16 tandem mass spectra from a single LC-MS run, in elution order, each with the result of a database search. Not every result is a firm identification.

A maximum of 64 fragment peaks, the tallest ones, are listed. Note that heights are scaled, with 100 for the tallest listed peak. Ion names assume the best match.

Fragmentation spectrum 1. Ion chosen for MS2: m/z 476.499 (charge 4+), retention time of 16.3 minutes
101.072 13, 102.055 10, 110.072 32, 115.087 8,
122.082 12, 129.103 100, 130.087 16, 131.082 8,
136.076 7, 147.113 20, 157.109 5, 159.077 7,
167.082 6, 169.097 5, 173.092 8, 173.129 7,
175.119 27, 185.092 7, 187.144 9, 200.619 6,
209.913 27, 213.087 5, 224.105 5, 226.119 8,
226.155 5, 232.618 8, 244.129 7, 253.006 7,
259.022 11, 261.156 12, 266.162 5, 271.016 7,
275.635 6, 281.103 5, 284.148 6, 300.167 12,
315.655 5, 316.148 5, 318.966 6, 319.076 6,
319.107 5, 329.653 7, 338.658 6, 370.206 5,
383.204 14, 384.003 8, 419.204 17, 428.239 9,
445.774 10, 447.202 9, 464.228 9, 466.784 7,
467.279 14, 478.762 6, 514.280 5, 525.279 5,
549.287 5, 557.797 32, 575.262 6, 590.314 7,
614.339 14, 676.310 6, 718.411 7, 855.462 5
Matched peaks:
mz,ion
101.07,imm. Q
102.06,imm. E
110.07,imm. H
129.10,y1-H2O+
130.09,y1-NH3+
131.08,y2++
147.11,y1+
169.10,b2-NH3+
224.11,b5++
226.12,b3-NH3+
244.13,y2-NH3+
261.16,y2+
300.17,b4+
319.11,int. GGGM(ox)
329.65,b7-H2O++
338.66,b7++
383.20,b5-CH4SO+
428.24,y7++
447.20,b5+
478.76,y8++
514.28,y9++
549.29,y10-NH3++
557.80,y10++
575.26,b6+
590.31,y5+
614.34,y11++
676.31,b7+
718.41,y6+
855.46,y7+
Leading candidate: KGGGM(ox)QTISATHKESLNK
Confidence: 99%
Other possibilities: none
Backbone bonds with an ion: 12 of 17

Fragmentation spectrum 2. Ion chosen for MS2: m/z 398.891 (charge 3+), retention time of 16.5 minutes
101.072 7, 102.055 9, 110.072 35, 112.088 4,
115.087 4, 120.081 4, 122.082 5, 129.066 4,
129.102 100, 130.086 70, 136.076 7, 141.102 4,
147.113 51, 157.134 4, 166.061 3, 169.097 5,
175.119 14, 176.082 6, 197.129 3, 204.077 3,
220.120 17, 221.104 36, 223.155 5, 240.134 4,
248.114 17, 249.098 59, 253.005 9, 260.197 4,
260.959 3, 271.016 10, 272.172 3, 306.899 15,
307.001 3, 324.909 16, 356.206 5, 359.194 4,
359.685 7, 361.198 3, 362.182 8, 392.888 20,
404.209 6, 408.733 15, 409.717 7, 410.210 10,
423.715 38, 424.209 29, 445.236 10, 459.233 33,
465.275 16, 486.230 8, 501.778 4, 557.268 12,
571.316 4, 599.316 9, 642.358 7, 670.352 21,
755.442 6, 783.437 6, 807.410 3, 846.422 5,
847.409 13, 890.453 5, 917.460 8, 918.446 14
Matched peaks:
mz,ion
101.07,a1+
102.06,imm. E
110.07,imm. H
112.09,imm. R-NH3
129.10,y1-H2O+
130.09,y1-NH3+
147.11,y1+
248.11,b2-H2O+
249.10,b2-NH3+
260.20,y2+
356.21,y9+++
359.19,b6-H2O++
359.69,b6-NH3++
361.20,b3-H2O+
362.18,b3-NH3+
392.89,precursor-H2O+++
408.73,y7++
423.72,b7-H2O++
424.21,b7-NH3++
459.23,b8-H2O++
465.28,y8++
486.23,int. AREE
571.32,y5-H2O+
846.42,b7-H2O+
847.41,b7-NH3+
917.46,b8-H2O+
918.45,b8-NH3+
Leading candidate: QHIAREEAIK
Confidence: 90%
Other possibilities: none
Backbone bonds with an ion: 5 of 9

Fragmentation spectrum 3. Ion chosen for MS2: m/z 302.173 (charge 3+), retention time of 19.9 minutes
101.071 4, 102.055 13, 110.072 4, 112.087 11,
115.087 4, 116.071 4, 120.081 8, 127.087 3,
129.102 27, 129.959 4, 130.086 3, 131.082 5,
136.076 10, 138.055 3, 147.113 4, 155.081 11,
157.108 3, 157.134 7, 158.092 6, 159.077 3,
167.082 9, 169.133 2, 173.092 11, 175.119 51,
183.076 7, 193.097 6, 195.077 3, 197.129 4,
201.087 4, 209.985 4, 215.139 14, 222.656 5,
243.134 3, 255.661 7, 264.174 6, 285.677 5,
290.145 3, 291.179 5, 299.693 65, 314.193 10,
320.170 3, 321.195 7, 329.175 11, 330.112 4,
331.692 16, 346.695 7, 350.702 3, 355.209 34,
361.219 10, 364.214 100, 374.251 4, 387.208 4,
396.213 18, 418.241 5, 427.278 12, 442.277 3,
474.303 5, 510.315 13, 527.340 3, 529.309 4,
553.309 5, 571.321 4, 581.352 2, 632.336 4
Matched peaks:
mz,ion
102.06,imm. E
112.09,imm. R-NH3
157.11,y1-H2O+
158.09,y1-NH3+
175.12,y1+
215.14,a2+
222.66,y3++
243.13,b2+
299.69,y5-CH4SO++
314.19,y2-NH3+
331.69,y5++
364.21,y6-CH4SO++
387.21,y6-H2O++
396.21,y6++
427.28,y3-NH3+
527.34,y4-CH4SO+
Leading candidate: LEAM(ox)LRR
Confidence: 70%
Other possibilities: something unlisted [30%]

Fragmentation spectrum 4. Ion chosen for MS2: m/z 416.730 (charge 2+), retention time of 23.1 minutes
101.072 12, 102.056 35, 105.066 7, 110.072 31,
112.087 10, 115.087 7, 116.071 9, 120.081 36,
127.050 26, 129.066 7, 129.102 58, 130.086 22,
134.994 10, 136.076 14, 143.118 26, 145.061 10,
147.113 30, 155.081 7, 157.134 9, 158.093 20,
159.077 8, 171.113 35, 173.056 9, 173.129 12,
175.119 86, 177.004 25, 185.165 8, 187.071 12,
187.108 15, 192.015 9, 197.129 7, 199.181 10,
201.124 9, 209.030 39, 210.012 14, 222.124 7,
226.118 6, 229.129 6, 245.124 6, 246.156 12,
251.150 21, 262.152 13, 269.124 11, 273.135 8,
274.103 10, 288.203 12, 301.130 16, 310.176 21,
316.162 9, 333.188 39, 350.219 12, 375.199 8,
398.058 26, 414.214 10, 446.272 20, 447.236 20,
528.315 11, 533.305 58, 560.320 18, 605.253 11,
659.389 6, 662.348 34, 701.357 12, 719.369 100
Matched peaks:
mz,ion
102.06,imm. E
112.09,imm. R-NH3
143.12,a2+
158.09,y1-NH3+
171.11,b2+
175.12,y1+
245.12,y2-NH3+
262.15,y2+
274.10,int. GES
316.16,y3-NH3+
333.19,y3+
446.27,y4+
533.31,y5+
662.35,y6+
701.36,y7-H2O+
719.37,y7+
Leading candidate: LGESIASR
Confidence: 99%
Other possibilities: none
Backbone bonds with an ion: 7 of 7

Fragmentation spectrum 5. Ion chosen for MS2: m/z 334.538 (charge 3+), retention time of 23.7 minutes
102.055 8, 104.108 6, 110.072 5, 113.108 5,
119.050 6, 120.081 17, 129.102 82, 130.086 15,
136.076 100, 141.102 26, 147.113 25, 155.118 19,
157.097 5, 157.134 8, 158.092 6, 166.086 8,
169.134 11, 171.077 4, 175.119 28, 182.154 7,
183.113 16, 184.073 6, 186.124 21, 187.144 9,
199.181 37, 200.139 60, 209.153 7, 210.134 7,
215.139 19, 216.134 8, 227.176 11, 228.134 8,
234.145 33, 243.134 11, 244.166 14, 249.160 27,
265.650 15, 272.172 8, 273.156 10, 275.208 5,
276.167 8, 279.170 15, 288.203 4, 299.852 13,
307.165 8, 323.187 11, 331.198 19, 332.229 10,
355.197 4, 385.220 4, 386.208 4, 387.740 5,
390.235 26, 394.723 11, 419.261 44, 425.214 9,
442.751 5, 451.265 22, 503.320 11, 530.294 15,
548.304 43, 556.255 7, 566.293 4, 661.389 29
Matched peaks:
mz,ion
102.06,imm. E
129.10,y1-H2O+
130.09,y1-NH3+
147.11,y1+
200.14,a2+
210.13,y4++
228.13,b2+
265.65,y5-H2O++
273.16,int. SGK
275.21,y2+
331.20,y6++
332.23,y3+
387.74,y7++
419.26,y4+
530.29,y5-H2O+
548.30,y5+
661.39,y6+
Leading candidate: NIILESGKK
Confidence: 99%
Other possibilities: none
Backbone bonds with an ion: 7 of 8

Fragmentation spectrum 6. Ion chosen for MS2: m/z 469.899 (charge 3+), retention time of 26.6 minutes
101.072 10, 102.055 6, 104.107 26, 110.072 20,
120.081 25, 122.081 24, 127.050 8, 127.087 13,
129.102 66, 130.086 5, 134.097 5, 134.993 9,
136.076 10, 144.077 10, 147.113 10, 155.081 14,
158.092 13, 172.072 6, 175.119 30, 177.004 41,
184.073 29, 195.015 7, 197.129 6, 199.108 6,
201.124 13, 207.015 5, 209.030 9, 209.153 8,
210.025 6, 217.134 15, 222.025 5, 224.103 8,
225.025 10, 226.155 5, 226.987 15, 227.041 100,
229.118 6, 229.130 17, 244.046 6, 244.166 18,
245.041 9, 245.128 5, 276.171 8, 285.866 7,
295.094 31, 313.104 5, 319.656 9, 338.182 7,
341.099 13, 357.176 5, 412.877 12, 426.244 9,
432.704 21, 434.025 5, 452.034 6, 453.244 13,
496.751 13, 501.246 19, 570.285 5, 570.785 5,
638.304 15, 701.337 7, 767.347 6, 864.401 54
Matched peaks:
mz,ion
102.06,imm. E
110.07,imm. H
120.08,imm. F
136.08,imm. Y
144.08,a2+
172.07,b2+
319.66,y4++
338.18,y2+
412.88,y9+++
432.70,y6++
496.75,y7++
501.25,y3+
570.29,y8++
570.79,y8++ iso1
638.30,y4+
767.35,y5+
864.40,y6+
Leading candidate: NGPFKPEHYRY
Confidence: 99%
Other possibilities: none
Backbone bonds with an ion: 8 of 10

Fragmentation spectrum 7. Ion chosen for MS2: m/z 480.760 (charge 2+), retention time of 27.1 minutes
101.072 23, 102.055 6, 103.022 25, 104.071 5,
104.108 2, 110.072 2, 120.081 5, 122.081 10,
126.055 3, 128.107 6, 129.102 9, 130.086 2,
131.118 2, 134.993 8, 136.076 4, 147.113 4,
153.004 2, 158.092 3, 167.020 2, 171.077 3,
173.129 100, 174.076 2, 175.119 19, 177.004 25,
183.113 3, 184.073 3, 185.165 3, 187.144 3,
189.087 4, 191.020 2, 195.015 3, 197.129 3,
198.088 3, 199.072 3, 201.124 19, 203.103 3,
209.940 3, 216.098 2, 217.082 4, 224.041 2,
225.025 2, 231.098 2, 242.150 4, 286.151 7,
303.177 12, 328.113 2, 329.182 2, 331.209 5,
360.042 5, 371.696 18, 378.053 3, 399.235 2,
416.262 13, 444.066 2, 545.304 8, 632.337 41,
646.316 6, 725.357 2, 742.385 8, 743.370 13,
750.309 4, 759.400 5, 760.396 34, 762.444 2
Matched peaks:
mz,ion
101.07,imm. Q
102.06,imm. E
158.09,y1-NH3+
173.13,a2+
175.12,y1+
183.11,b2-H2O+
189.09,int. SE-CO
198.09,int. QS-H2O
199.07,int. SE-H2O
201.12,b2+
216.10,int. QS
217.08,int. SE
242.15,int. LQ
286.15,y2-NH3+
303.18,y2+
329.18,b3+
371.70,y6-H2O++
399.24,y3-NH3+
416.26,y3+
545.30,y4+
632.34,y5+
742.39,y6-H2O+
743.37,y6-NH3+
760.40,y6+
Leading candidate: SLQSEIQR
Confidence: 98%
Other possibilities: none
Backbone bonds with an ion: 6 of 7

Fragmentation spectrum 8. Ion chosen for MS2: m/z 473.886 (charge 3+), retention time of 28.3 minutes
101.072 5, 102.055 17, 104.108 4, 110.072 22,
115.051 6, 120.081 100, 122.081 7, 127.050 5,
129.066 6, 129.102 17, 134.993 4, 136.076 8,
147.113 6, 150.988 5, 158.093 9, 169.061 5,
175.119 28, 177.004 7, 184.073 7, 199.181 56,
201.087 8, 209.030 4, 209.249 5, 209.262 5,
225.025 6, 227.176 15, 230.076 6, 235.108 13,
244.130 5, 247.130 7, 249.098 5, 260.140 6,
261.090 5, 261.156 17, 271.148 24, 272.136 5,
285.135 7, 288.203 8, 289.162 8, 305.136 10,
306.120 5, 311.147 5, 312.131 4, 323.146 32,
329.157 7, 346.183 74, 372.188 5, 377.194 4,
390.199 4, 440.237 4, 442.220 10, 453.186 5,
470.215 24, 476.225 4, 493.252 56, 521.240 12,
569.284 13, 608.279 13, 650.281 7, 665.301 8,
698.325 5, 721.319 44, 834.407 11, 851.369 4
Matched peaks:
mz,ion
102.06,imm. E
110.07,imm. H
115.05,int. GG
120.08,imm. F
158.09,a2+
169.06,b2-NH3+
175.12,y1+
230.08,int. GGD
247.13,y4++
272.14,y2-NH3+
285.14,int. HF
289.16,y2+
305.14,b3-H2O+
306.12,b3-NH3+
323.15,b3+
329.16,y3-NH3+
346.18,y3+
442.22,a4+
453.19,b4-NH3+
470.22,b4+
476.23,y4-NH3+
493.25,y4+
569.28,b5+
608.28,y5+
665.30,y6+
698.33,b6+
851.37,y8+
Leading candidate: ANHFVEGGDFGNR
Confidence: 99%
Other possibilities: none
Backbone bonds with an ion: 10 of 12
Probable second peptide in the scan: LLAEMENK (2+), giving y1+ 147.11, b2+ 227.18, y2+ 261.16, y3+ 390.20, y4+ 521.24, y5+ 650.28, y6+ 721.32, y7+ 834.41

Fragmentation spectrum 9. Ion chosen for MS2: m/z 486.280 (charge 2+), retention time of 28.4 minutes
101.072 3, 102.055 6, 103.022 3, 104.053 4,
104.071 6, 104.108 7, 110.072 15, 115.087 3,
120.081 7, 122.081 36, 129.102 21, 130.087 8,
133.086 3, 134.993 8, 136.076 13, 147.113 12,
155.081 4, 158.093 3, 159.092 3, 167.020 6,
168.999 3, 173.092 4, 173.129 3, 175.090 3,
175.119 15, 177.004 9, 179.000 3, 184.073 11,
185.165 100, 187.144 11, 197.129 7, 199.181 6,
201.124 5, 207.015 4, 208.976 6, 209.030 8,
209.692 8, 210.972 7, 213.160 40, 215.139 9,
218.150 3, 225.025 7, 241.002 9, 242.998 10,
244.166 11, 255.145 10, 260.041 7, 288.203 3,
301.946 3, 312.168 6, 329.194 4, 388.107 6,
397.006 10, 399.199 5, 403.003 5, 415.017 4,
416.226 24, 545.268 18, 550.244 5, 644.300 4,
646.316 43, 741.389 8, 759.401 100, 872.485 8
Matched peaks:
mz,ion
102.06,imm. E
155.08,int. GP
158.09,y1-NH3+
175.12,y1+
185.17,a2+
187.14,int. LT-CO
197.13,int. LT-H2O
213.16,b2+
215.14,int. LT
255.15,y2-NH3+
312.17,y3-NH3+
329.19,y3+
399.20,y4-NH3+
416.23,y4+
545.27,y5+
646.32,y6+
741.39,y7-H2O+
759.40,y7+
872.49,y8+
Leading candidate: VILTESGPR
Confidence: 95%
Other possibilities: IVLTESGPR [5%]
More than one sequence is compatible with the scan.
Backbone bonds with an ion: 7 of 8

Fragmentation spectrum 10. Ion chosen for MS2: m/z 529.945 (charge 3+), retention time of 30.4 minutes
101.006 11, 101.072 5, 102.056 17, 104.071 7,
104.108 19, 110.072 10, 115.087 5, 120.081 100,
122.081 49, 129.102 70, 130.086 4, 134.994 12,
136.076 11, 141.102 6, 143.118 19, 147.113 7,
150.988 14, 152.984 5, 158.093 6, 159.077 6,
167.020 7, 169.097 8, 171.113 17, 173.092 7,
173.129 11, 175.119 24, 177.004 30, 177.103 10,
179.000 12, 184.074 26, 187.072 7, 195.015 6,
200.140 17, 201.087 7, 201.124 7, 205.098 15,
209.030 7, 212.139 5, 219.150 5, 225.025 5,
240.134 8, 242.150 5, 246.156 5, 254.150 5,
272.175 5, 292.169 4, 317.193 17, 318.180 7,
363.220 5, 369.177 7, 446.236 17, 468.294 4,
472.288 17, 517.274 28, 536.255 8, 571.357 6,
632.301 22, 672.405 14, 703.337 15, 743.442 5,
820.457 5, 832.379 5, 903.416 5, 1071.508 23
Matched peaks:
mz,ion
102.06,imm. E
120.08,imm. F
158.09,y1-NH3+
175.12,y1+
177.10,a2+
205.10,b2+
240.13,int. PAA
242.15,int. GLA
246.16,y2+
317.19,y3+
318.18,b3+
369.18,int. PAAE
446.24,y4+
517.27,y5+
536.26,y11++
632.30,y6+
703.34,y7+
832.38,y8+
903.42,y9+
1071.51,y11+
Leading candidate: FGLAKPAAEADAEAAR
Confidence: 99%
Other possibilities: none
Backbone bonds with an ion: 12 of 15

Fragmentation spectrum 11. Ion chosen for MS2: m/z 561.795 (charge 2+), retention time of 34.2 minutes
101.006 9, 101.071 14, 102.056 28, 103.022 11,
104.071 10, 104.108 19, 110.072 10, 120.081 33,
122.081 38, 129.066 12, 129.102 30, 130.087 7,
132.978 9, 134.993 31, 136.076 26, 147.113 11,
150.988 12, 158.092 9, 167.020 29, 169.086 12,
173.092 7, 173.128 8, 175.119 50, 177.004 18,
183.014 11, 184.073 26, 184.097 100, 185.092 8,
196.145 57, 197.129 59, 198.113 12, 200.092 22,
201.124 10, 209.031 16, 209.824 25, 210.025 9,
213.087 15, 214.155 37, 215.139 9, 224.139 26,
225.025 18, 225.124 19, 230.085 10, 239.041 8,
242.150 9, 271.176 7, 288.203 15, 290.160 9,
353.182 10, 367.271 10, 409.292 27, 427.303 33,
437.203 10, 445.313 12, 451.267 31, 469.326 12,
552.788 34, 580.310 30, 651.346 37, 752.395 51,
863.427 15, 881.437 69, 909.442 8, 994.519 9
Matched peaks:
mz,ion
101.07,a1+
102.06,imm. E
136.08,imm. Y
158.09,y1-NH3+
175.12,y1+
214.16,a2+
224.14,b2-H2O+
225.12,b2-NH3+
242.15,b2+
271.18,y2-NH3+
288.20,y2+
353.18,b3-H2O+
451.27,y3+
552.79,precursor-H2O++
580.31,y4+
651.35,y5+
752.40,y6+
863.43,y7-H2O+
881.44,y7+
994.52,y8+
Leading candidate: QLETAEYLR
Confidence: 99%
Other possibilities: none
Backbone bonds with an ion: 8 of 8

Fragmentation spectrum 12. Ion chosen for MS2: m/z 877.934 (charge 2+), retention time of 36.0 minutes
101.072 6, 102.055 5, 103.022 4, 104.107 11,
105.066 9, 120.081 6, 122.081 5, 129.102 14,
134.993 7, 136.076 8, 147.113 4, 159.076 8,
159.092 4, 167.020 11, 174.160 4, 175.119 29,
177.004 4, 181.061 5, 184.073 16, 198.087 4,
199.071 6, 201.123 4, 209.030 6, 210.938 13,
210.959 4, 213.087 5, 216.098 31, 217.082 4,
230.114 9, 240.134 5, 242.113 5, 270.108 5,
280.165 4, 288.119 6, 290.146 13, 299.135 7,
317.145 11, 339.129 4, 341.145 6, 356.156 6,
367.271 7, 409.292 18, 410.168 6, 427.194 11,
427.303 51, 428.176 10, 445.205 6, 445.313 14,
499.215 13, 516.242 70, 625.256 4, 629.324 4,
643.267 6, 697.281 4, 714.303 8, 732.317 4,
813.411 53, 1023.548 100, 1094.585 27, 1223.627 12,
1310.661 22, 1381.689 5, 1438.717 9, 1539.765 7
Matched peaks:
mz,ion
101.07,imm. Q
102.06,imm. E
159.08,int. TG
175.12,y1+
198.09,b2-H2O+
199.07,b2-NH3+
201.12,int. SI
216.10,b2+
217.08,int. SE
230.11,int. QT
270.11,int. ASE-H2O
288.12,int. ASE
290.15,y2+
299.14,b3-H2O+
317.15,b3+
356.16,b4-H2O+
427.19,b5-H2O+
428.18,b5-NH3+
445.21,b5+
499.22,y4-NH3+
516.24,y4+
629.32,y5+
643.27,b7-H2O+
714.30,b8-H2O+
732.32,b8+
813.41,y7+
1023.55,y9+
1094.59,y10+
1223.63,y11+
1310.66,y12+
1381.69,y13+
1438.72,y14+
1539.77,y15+
Leading candidate: SQTGASEAPLPSIPEDR
Confidence: 99%
Other possibilities: none
Backbone bonds with an ion: 12 of 16

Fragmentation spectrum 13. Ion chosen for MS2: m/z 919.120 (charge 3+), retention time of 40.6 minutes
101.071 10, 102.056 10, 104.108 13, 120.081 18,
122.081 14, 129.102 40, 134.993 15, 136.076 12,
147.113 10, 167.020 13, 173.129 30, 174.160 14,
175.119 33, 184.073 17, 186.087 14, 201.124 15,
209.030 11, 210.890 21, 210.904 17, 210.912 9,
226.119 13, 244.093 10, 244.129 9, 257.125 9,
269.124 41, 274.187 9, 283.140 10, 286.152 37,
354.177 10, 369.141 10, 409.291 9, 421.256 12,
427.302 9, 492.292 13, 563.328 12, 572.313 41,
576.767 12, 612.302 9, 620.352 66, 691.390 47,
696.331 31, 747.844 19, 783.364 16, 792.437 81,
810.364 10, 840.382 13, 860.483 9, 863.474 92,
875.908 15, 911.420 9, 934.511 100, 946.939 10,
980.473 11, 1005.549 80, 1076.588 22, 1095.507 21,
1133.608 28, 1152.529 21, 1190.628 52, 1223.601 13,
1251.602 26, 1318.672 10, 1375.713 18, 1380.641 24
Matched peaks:
mz,ion
102.06,a1+
120.08,imm. F
175.12,y1+
186.09,int. GGA
226.12,int. AAT-H2O
244.09,int. EGG
244.13,int. AAT
257.13,int. AGGA
269.12,b2-NH3+
274.19,y2+
286.15,b2+
421.26,y3+
492.29,y4+
563.33,y5+
576.77,b11++
620.35,y6+
691.39,y7+
696.33,b6+
747.84,b15++
783.36,b16++
792.44,y8+
840.38,b18++
863.47,y9+
875.91,b19++
911.42,b20++
934.51,y10+
946.94,b21++
980.47,b9+
1005.55,y11+
1076.59,y12+
1095.51,b10+
1133.61,y13+
1152.53,b11+
1190.63,y14+
1223.60,a12+
1251.60,b12+
1375.71,y17+
1380.64,b13+
Leading candidate: ERPPTDLGNDGVEGGAGGAAAATAGAAFVR
Confidence: 99%
Other possibilities: none
Backbone bonds with an ion: 22 of 29

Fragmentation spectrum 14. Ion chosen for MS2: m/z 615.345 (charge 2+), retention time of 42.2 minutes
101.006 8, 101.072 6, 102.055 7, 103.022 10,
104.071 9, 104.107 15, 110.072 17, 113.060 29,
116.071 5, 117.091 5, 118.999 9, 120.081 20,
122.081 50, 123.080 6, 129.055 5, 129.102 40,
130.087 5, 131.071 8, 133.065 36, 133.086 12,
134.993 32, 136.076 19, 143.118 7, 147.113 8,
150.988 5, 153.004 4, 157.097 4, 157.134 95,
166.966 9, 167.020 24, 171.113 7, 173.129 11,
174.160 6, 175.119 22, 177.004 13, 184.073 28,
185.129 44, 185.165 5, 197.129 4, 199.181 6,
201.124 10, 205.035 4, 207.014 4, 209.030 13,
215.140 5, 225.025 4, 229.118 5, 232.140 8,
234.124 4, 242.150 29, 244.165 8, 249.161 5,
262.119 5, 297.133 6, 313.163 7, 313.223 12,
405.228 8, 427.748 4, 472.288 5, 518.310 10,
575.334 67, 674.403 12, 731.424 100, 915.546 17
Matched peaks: none
Leading candidate: no peptide assigned

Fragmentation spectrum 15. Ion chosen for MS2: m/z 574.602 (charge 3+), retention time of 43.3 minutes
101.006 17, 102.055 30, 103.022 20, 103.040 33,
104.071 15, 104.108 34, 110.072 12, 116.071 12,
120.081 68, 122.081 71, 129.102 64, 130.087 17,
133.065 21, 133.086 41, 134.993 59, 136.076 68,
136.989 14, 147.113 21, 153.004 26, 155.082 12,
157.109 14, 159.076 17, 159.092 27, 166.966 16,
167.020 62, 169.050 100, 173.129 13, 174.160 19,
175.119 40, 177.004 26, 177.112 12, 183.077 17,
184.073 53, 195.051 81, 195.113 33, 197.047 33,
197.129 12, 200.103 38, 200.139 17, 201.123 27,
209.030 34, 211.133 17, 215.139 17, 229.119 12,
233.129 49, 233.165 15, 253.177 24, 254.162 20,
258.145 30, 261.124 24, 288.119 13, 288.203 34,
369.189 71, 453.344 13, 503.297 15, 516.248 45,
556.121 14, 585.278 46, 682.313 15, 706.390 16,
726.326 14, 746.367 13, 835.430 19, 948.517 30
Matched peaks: none
Leading candidate: unknown

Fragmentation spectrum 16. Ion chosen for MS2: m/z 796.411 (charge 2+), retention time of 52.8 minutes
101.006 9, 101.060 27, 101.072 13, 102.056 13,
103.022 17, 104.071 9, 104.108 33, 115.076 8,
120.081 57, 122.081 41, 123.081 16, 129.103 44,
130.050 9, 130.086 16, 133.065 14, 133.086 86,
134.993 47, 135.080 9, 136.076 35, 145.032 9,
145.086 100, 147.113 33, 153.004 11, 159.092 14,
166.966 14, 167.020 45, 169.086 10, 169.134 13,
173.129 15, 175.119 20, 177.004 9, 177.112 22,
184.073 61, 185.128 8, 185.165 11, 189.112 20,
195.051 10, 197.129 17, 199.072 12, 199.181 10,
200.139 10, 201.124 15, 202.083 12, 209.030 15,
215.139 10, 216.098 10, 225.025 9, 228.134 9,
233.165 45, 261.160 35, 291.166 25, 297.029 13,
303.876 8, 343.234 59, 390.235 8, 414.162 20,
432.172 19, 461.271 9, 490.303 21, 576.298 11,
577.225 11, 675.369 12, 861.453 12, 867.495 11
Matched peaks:
mz,ion
102.06,imm. E
120.08,imm. F
129.10,y1-H2O+
130.09,y1-NH3+
147.11,y1+
159.09,imm. W
233.17,a2+
261.16,b2+
291.17,y3+
390.24,y4+
461.27,y5+
576.30,y6+
675.37,y7+
861.45,y8+
Leading candidate: LFINNEWVDAVSGK
Confidence: 99%
Other possibilities: none
Backbone bonds with an ion: 8 of 13

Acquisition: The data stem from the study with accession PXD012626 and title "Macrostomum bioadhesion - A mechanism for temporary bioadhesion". The sample was prepared from Macrostomum lignano. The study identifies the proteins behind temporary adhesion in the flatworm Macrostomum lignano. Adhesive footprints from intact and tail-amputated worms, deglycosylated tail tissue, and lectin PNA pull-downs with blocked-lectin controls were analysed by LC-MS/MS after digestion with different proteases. Sample details: strain: DV1. Cleaved with trypsin. Run on Q Exactive, fragmented with HCD.